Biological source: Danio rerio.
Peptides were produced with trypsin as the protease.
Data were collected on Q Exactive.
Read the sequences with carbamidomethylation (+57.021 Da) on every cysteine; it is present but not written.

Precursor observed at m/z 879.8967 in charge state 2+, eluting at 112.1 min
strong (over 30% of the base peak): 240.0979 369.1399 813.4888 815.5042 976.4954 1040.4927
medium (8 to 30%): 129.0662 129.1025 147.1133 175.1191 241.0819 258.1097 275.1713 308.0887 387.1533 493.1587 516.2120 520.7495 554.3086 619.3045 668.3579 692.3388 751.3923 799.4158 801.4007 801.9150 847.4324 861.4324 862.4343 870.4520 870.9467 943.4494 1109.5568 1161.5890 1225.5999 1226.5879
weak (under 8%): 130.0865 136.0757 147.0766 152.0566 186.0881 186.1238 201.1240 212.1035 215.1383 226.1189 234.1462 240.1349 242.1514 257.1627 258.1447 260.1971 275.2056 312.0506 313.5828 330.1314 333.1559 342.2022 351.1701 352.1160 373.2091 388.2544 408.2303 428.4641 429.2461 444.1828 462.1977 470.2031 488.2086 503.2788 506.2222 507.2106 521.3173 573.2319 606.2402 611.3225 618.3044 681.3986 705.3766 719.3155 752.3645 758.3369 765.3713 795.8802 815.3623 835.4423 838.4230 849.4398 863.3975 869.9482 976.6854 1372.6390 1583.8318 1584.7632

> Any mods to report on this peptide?
Yes. Reportable: oxidation on M10.

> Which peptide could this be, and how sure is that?
EQEFGQPGAM(ox)GGPQGPR (99%)

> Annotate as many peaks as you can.
m/z 175.1191: y1
m/z 554.3086: y5
m/z 611.3225: y6
m/z 668.3579: y7
m/z 943.4494: y10
m/z 1040.4927: y11
m/z 520.7495: y11^2
m/z 1372.6390: y14
m/z 815.3623: y16^2
m/z 258.1097: b2
m/z 387.1533: b3
m/z 976.4954: y11-CH4SO
m/z 240.0979: b2-H2O
m/z 241.0819: b2-NH3
m/z 369.1399: b3-H2O
m/z 516.2120: b4-H2O
m/z 573.2319: b5-H2O
m/z 212.1035: GGP internal
m/z 226.1189: PGA internal
m/z 333.1559: FGQ internal
m/z 462.1977: QEFG internal

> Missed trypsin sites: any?
It has none.

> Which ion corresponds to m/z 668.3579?
The ion at m/z 668.3579 is y7, corresponding to the last 7 residues (GGPQGPR), charge 1+.